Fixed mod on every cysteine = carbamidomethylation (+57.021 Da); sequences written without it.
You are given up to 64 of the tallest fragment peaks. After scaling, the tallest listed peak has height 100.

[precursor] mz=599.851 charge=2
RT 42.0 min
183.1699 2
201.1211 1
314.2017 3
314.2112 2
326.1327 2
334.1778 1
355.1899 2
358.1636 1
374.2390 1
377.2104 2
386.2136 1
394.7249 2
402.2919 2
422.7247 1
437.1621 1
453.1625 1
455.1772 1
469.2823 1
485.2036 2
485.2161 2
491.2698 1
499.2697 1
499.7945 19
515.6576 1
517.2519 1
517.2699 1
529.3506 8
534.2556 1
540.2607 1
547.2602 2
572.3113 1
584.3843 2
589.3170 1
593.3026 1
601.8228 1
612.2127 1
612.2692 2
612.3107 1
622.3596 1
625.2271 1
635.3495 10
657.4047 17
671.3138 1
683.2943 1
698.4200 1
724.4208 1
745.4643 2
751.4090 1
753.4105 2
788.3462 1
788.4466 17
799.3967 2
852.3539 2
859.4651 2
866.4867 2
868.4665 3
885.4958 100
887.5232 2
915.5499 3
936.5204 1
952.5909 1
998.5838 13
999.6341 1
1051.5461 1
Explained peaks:
| m/z | ion |
|---|---|
| 885.4958 | y7 |
| 499.7945 | y8 2+ |
| 657.4047 | y5 |
| 788.4466 | y6 |
| 998.5838 | y8 |
| 529.3506 | y4 |
| 868.4665 | y7-NH3 |
| 485.2161 | PMQQ internal |
| 314.2112 | b3 |
| 394.7249 | y6 2+ |
| 386.2136 | y6-NH3 2+ |
| 201.1211 | b2 |
Proposed sequence: SILPMQQLLR, probability 99%
Modified residues: none
Bond coverage: 5 of 9
From protein: FliN family protein (CCNA_02257, A0A0H3CBL7)
Position in protein: 38-47
Protein's organism: Caulobacter vibrioides
Order not fixed by the main ion series: S1-I2, Q7-R10

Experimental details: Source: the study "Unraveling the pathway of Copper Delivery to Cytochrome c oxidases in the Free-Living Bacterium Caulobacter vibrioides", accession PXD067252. The analysed material came from Caulobacter vibrioides NA1000. Conditions of this sample: strain: NA1000; material: whole cells. Digested with trypsin. Spectra were acquired on timsTOF Pro.